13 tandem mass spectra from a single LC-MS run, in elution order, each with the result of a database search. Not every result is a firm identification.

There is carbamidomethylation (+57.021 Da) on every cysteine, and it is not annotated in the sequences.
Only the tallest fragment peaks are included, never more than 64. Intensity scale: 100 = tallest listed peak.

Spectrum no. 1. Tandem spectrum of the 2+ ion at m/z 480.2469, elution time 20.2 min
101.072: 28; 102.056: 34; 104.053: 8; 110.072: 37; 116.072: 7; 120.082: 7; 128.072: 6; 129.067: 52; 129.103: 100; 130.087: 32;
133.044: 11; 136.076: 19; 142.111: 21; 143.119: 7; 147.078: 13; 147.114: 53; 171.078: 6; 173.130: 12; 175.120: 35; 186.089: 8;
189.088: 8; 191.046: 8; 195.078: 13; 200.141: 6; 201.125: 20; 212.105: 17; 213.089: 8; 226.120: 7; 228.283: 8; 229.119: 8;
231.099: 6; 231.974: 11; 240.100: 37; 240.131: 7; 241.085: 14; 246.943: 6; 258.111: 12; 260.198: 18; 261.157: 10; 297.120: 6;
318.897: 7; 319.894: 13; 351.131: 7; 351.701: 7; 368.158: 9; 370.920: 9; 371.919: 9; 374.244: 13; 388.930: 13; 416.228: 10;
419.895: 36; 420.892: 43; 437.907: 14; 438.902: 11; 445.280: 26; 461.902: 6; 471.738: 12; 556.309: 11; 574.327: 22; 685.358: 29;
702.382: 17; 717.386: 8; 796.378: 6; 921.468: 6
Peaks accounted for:
101.072,imm. Q
102.056,a1
129.103,y1-H2O
130.087,y1-NH3
147.114,y1
240.100,b2-H2O
241.085,b2-NH3
258.111,b2
260.198,y2
368.158,b3-H2O
374.244,y3
445.280,y4
471.738,p-NH3++
556.309,y5-H2O
574.327,y5
685.358,y6-NH3
702.382,y6
Best candidate: EQQEANIK (very strong)
Calculated mass: 958.4720 Da
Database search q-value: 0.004

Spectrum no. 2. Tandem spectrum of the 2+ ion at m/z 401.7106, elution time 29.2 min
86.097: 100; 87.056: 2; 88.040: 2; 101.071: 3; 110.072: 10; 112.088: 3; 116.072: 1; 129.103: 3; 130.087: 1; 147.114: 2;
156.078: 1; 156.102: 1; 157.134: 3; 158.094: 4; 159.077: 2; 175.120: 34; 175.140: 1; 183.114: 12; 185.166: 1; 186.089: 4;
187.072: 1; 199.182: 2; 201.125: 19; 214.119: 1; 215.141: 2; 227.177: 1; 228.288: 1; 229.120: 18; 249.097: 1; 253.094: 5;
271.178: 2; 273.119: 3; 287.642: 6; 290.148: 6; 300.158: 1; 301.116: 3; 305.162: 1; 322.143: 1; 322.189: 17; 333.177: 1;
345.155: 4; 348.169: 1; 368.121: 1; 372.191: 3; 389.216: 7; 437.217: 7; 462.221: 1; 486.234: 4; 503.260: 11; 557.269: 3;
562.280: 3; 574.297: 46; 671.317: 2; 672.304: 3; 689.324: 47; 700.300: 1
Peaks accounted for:
86.097,imm. L/I
87.056,imm. N
88.040,imm. D
112.088,imm. R-NH3
158.094,y1-NH3
159.077,internal DA-CO
175.120,y1
186.089,internal AN
187.072,internal DA
201.125,a2
214.119,internal NV
229.120,b2
273.119,y2-NH3
290.148,y2
300.158,b3
301.116,internal DAN
372.191,y3-NH3
389.216,y3
486.234,y4-NH3
503.260,y4
557.269,y5-NH3
574.297,y5
671.317,y6-H2O
672.304,y6-NH3
689.324,y6
Best candidate: LDANVDR (strong)
Calculated mass: 801.3981 Da
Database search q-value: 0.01

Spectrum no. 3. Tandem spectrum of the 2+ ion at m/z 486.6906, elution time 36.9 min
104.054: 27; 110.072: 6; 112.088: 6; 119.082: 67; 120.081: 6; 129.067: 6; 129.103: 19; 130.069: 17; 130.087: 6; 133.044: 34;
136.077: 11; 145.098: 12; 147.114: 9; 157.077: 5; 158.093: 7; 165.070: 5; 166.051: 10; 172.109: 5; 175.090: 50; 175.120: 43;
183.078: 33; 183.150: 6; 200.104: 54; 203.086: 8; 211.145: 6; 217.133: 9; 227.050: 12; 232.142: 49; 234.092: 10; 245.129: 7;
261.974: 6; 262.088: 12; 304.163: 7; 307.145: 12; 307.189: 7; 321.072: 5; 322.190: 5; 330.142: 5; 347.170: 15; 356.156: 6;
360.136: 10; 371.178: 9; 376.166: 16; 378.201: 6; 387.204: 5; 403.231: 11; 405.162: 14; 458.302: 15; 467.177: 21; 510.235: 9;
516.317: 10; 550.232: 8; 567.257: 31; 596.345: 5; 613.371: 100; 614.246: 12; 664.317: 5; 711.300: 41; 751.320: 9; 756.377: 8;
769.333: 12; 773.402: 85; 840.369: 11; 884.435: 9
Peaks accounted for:
120.081,imm. F
129.103,y1-H2O
130.087,y1-NH3
133.044,imm. C(cam)
147.114,y1
234.092,a2
262.088,b2
307.145,y2
356.156,y5++
467.177,y3
614.246,y4
711.300,y5
Best candidate: TCPFCCK (strong)
Calculated mass: 971.3663 Da
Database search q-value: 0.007
Another precursor seems to contribute: AQCPIVER, charge 2, m/z 486.75; its peaks: y1 175.120, b2 200.104, y2 304.163, b3 360.136, y3 403.231, y4 516.317, y5 613.371, y6 773.402

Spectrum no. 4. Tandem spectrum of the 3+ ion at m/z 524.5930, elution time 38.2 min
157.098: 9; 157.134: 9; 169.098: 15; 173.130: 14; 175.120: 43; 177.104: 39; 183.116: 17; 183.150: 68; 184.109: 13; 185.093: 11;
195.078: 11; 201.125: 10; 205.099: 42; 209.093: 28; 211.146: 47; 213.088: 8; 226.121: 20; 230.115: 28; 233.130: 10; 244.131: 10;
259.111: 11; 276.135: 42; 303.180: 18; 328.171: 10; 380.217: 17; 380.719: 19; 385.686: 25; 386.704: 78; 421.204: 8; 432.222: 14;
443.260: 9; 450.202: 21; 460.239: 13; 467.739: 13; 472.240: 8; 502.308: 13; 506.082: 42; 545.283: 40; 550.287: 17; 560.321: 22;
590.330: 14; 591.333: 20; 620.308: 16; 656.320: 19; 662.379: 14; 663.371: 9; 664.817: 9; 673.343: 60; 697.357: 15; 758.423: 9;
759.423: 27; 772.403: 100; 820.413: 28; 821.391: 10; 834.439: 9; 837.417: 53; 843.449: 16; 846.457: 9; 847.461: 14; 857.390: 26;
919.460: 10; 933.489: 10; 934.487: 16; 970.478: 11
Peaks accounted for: none
Best candidate: unidentified

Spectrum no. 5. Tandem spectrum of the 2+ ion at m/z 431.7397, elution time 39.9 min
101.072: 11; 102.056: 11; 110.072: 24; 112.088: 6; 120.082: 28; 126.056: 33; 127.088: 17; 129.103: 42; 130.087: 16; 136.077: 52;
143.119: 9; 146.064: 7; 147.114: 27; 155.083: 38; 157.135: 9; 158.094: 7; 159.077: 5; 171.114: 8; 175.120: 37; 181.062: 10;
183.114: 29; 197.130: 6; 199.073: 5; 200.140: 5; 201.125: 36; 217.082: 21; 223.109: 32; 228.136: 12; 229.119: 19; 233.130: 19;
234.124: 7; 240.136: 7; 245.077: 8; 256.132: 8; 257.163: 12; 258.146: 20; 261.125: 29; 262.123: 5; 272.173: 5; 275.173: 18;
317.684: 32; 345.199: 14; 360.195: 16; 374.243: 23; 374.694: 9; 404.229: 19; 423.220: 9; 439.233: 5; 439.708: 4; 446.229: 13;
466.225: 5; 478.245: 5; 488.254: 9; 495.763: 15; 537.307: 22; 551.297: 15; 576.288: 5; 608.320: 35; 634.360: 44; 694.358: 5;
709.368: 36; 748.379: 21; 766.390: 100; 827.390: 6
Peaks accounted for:
101.072,imm. Q
129.103,y1-H2O
130.087,y1-NH3
136.077,imm. Y
147.114,y1
201.125,a2
229.119,b2
257.163,y2-H2O
258.146,y2-NH3
275.173,y2
317.684,y5++
360.195,internal PYV
374.243,y3
488.254,internal PYVQ
537.307,y4
634.360,y5
Best candidate: LDPYVQK (strong)
Calculated mass: 861.4596 Da
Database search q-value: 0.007

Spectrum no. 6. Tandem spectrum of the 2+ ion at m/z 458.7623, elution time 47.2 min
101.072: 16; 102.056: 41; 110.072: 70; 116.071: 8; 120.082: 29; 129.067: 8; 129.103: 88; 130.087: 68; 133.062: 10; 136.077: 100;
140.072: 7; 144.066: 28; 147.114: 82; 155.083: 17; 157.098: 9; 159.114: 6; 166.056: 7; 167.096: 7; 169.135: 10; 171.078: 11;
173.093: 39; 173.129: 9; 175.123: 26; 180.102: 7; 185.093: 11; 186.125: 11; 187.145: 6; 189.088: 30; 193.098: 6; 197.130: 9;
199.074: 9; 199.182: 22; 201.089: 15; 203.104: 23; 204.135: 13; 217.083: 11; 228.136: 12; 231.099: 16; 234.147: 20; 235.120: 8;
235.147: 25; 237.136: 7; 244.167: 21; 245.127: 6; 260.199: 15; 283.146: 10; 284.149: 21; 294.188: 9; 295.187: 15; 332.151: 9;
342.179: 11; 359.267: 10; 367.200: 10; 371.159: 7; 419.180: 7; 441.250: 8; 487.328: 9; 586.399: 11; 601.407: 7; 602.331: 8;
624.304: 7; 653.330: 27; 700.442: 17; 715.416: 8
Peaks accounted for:
101.072,imm. Q
129.103,y1-H2O
130.087,y1-NH3
147.114,y1
189.088,a2
199.074,b2-H2O
217.083,b2
244.167,y4++
260.199,y2
342.179,internal NVQ
359.267,y3
441.250,internal NVQV
487.328,y4
586.399,y5
700.442,y6
Best candidate: DTNVQVLK (strong)
Calculated mass: 915.5025 Da
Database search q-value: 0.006

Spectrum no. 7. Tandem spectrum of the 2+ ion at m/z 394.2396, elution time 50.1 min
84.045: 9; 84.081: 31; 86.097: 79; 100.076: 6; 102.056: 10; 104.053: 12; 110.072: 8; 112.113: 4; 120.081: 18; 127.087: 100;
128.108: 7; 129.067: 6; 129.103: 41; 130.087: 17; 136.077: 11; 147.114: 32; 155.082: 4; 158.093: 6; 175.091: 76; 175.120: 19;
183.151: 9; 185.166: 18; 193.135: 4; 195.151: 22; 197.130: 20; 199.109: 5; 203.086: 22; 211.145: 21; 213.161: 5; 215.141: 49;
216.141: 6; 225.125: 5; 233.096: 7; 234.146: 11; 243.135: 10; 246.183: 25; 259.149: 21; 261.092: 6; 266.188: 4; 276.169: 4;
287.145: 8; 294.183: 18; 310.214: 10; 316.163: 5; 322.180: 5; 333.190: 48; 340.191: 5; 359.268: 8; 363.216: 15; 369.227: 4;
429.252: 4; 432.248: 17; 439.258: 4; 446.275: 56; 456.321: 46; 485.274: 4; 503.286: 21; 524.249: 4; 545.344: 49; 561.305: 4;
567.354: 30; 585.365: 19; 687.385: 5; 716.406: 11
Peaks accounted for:
84.045,imm. E-H2O
86.097,imm. L/I
102.056,a1
158.093,y1-NH3
175.120,y1
215.141,a2
225.125,b2-H2O
243.135,b2
276.169,y2
316.163,y3-NH3
333.190,y3
429.252,y4-NH3
446.275,y4
545.344,y5
Best candidate: EIVLGTR (strong)
Calculated mass: 786.4600 Da
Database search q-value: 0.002
Another precursor seems to contribute: AMEPLVK, charge 2, m/z 394.23; its peaks: y1 147.114, b2 203.086, y2 246.183, y3 359.268, y4 456.321, y5 585.365, y6 716.406

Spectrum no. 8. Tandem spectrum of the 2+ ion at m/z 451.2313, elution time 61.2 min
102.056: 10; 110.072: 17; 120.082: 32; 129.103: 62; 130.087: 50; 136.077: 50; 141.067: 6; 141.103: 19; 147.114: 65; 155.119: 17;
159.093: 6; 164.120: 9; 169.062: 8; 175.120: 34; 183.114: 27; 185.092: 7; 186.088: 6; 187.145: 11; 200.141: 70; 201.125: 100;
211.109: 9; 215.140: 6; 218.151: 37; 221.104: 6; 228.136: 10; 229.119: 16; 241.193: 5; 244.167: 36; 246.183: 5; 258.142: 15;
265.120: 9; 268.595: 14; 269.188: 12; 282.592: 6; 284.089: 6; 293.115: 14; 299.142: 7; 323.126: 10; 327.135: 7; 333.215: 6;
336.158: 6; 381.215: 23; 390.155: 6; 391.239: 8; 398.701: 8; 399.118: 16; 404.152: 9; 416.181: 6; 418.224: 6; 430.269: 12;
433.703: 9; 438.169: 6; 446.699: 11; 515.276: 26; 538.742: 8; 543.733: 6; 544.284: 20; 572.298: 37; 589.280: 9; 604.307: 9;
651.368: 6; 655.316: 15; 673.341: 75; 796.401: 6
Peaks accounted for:
159.093,imm. W
175.120,y1
201.125,a2
211.109,b2-H2O
229.119,b2
258.142,y4++
418.224,y3
515.276,y4
572.298,y5
673.341,y6
Best candidate: DLTGPGWR (strong)
Calculated mass: 900.4454 Da
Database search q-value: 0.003

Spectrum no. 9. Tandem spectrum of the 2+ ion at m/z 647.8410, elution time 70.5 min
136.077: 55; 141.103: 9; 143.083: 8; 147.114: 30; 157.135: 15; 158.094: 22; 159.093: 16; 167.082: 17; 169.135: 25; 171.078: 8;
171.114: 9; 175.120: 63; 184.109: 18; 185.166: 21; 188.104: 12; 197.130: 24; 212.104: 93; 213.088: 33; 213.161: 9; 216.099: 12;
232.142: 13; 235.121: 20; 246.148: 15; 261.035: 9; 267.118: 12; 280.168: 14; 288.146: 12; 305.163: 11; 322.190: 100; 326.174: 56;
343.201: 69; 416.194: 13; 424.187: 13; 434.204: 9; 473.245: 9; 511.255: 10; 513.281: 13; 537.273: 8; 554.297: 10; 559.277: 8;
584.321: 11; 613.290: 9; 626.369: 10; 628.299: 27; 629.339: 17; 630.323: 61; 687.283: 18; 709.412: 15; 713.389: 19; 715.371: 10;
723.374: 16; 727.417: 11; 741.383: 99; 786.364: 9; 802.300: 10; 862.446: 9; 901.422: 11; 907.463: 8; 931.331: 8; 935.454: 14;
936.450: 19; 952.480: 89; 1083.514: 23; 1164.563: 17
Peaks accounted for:
246.148,y2
326.174,y3-NH3
343.201,y3
537.273,y5-NH3
554.297,y5
628.299,b6
713.389,a7
723.374,b7-H2O
741.383,b7
935.454,b9-NH3
952.480,b9
Best candidate: KDGPTEIPNPNL (moderate)

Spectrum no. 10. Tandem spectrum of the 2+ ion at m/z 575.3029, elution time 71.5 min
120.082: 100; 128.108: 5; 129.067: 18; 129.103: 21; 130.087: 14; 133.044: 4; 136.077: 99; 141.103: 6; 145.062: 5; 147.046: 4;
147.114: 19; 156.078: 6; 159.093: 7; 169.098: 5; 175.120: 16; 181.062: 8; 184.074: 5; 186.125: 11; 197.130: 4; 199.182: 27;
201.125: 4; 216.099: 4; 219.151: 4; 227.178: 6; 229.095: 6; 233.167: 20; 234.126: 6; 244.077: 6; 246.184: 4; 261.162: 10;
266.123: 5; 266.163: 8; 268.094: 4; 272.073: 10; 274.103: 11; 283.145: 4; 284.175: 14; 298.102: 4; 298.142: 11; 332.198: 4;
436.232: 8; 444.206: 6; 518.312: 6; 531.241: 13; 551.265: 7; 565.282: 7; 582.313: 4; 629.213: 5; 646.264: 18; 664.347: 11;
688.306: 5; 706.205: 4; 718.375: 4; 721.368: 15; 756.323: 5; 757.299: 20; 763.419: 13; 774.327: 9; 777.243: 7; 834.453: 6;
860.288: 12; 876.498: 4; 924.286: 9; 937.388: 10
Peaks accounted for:
120.082,imm. F
145.062,b2
175.120,y1
274.103,b3
565.282,y4
664.347,y5
763.419,y6
876.498,y7
Best candidate: SGEIVVFNER (strong)
Calculated mass: 1148.5826 Da
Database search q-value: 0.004

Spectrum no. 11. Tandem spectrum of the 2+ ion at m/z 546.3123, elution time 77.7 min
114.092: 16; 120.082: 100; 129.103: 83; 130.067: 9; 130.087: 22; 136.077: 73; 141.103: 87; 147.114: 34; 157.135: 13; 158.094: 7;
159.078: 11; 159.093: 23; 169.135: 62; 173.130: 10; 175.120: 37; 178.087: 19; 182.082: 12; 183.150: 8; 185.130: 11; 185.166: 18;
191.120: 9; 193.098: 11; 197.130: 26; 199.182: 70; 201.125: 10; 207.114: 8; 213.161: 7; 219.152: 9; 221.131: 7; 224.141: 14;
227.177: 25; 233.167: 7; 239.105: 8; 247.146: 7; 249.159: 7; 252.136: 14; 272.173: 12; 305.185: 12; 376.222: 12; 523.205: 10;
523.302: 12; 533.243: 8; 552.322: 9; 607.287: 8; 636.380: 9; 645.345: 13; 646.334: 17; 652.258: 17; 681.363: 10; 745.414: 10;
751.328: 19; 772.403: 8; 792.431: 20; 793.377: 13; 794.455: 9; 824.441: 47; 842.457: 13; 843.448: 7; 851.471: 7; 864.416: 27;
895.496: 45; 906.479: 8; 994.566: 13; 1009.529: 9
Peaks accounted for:
120.082,imm. F
129.103,y1-H2O
130.087,y1-NH3
147.114,y1
185.166,a2
213.161,b2
645.345,y6
792.431,y7
Best candidate: VLSFALQEGK (weak)

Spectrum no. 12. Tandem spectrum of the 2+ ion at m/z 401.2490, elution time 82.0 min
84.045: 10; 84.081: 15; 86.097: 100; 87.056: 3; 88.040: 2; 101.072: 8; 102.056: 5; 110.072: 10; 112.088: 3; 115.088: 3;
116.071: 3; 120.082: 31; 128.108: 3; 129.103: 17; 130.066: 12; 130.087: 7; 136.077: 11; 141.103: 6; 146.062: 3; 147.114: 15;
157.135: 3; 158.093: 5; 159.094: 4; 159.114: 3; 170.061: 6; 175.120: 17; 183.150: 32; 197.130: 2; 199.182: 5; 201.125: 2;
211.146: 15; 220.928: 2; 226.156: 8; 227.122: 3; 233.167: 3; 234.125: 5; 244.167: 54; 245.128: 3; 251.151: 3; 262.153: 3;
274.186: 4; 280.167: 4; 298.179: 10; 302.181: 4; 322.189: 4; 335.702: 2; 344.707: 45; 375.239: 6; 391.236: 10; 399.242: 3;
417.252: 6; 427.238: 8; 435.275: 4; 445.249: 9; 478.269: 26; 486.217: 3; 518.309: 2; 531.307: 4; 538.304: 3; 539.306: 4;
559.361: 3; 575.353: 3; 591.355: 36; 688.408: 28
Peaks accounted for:
84.081,imm. K-NH3
86.097,imm. L/I
120.082,imm. F
129.103,y1-H2O
130.087,y1-NH3
147.114,y1
183.150,a2
201.125,internal LS
211.146,b2
226.156,y2-H2O
244.167,y2
245.128,internal FP
280.167,internal PLS-H2O
298.179,internal PLS
335.702,y6-H2O++
344.707,y6++
391.236,y3
445.249,internal PLSF
478.269,y4
591.355,y5
688.408,y6
Best candidate: LPLSFPK (strong)
Calculated mass: 800.4796 Da
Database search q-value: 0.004

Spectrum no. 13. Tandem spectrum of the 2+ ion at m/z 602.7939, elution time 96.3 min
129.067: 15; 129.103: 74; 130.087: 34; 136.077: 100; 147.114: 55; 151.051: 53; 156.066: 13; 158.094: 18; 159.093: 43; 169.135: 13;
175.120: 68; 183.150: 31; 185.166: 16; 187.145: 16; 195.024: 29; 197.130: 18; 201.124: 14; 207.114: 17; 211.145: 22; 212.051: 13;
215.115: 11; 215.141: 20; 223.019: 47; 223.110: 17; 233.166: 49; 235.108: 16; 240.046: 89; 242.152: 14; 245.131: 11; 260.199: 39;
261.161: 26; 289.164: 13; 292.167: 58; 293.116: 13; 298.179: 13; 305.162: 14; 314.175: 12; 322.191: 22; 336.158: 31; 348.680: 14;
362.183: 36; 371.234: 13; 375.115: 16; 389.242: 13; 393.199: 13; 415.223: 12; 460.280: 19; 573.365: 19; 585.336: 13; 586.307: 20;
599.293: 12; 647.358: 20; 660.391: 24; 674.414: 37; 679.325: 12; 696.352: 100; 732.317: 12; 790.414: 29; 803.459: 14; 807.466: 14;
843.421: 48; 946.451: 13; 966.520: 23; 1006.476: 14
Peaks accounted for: none
Best candidate: no reliable match

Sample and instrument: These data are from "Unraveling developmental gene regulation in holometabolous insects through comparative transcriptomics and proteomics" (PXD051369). Sampled organism(s): Bombyx mori. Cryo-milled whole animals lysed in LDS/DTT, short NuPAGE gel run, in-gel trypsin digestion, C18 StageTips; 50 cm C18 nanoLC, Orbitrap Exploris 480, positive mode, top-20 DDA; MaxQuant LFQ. Recorded for this sample: material: whole animal; time: egg, freshly laid (white); stage: egg. Digestion of the proteins employed trypsin. The fragmentation method was HCD, and the measurements were made on Orbitrap Exploris 480.